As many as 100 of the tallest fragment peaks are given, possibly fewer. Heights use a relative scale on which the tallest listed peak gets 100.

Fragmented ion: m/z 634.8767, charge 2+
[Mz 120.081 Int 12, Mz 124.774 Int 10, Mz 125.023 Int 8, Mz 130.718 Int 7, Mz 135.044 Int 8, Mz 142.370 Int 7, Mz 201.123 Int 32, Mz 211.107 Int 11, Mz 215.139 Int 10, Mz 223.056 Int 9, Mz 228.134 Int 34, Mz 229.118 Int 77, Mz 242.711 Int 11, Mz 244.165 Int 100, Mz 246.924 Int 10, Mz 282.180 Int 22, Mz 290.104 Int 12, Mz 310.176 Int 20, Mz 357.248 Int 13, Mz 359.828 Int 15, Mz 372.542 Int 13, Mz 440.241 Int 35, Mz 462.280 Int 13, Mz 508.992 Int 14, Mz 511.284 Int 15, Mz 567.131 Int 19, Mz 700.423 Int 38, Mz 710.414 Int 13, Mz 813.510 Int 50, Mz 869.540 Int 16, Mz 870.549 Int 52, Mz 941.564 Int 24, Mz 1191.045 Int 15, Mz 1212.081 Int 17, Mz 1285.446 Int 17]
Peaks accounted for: 244.165 [y2 +PK] | 357.248 [y3 +I] | 700.423 [y6 +LTE] | 813.510 [y7 +I] | 941.564 [y8 +Q] | 229.118 [b2 +EV] | 462.280 [y8-H2O²⁺] | 211.107 [b2-H2O] | 310.176 [b3-H2O] | 201.123 [a2] | 215.139 [int(LT)] | 228.134 [int(VQ)]
Proposed peptide: EVVQILTEIPK (0.99)
Chemical formula: C58H101N13O18
Bond coverage: 6 of 10
Measured neutral mass: 1267.739 Da

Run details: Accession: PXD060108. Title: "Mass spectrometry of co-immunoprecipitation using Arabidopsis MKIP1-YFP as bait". The sample under study is from Arabidopsis thaliana. Recorded for this sample: strain: Col-0; extract: anti-YFP co-immunoprecipitate. Enzymatic digestion was performed using trypsin. The instrument in this experiment was Q Exactive. Fragment peaks have been charge-reduced to 1+ wherever their charge could be determined.